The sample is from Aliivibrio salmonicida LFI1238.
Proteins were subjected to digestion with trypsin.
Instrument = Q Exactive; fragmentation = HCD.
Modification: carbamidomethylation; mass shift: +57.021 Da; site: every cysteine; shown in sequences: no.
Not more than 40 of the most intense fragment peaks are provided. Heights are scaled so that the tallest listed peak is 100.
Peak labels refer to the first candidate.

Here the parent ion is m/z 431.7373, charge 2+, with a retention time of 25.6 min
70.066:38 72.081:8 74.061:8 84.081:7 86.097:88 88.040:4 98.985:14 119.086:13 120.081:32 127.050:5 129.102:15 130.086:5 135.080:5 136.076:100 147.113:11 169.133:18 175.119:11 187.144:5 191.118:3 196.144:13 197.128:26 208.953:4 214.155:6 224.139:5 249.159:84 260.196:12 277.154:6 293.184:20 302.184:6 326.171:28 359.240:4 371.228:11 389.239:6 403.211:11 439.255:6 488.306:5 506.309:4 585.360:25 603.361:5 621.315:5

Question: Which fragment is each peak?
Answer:
  175.12 y1 +R
  403.21 y3 +PM
  621.32 y5 +FA
  224.14 b2-H2O
  214.16 a2
  70.07 imm(P)
  86.10 imm(L/I)
  120.08 imm(F)

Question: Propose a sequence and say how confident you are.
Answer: QLFAPMR - probable, 90%

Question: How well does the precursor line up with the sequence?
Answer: The m/z should be 431.7338 in theory, so the error is +8.1 ppm.

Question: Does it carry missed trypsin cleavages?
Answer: No.

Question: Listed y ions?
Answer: y1, y3 and y5.

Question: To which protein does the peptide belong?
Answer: Probable HTH-type transcriptional regulator LeuO (leuO, B6EMM9), residues 84 to 90.